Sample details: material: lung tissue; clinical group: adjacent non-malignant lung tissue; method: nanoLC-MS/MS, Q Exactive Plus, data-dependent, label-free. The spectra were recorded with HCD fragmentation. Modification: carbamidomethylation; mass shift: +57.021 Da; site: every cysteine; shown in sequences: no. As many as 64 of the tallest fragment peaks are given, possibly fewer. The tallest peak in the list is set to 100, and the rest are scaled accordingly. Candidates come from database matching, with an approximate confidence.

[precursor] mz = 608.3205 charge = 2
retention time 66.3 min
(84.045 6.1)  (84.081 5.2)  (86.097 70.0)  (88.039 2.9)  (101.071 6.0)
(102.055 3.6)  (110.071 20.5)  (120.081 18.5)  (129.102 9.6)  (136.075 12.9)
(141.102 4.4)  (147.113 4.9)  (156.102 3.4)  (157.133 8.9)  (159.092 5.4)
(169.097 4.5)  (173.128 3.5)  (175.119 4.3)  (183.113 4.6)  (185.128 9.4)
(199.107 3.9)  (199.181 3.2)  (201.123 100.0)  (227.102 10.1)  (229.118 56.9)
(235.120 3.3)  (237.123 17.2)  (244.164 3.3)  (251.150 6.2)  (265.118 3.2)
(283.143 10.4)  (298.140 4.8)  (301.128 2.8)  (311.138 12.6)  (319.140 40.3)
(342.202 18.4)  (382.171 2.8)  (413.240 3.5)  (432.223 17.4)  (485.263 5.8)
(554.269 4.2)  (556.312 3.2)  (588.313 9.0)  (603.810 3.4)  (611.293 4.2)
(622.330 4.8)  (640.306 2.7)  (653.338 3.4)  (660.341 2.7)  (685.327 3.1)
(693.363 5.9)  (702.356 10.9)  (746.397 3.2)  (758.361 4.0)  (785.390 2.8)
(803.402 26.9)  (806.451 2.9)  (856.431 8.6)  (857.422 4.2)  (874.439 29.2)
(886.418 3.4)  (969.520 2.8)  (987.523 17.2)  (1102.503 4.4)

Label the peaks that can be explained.
a2 (201.123), immonium L/I (86.097), b2 (229.118), y2 (319.140), y8 (874.439), y7 (803.402), immonium H (110.071), b3 (342.202), y3 (432.223), y9 (987.523), immonium Y (136.075), y6 (702.356), int LA (185.128), y5 (588.313), int LA-CO (157.133), y8-H2O (856.431), int IH (251.150), y9-H2O²⁺ (485.263), y8-NH3 (857.422), b4 (413.240), y6-NH3 (685.327), a1 (88.039), y7-H2O (785.390), y9-H2O (969.520), y2-H2O (301.128)

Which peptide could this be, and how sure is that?
1. DILATNGVIHY (confidence 0.99)

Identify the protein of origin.
Transforming growth factor-beta-induced protein ig-h3 (TGFBI, Q15582), residues 356 to 366.

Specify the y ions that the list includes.
y2, y3, y5, y6, y7, y8 and y9.

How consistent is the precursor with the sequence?
Error in ppm: -2.5 (calculated m/z 608.3220).

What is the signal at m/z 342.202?
That peak, m/z 342.202, is b3: the first 3 residues (DIL), charge 1+.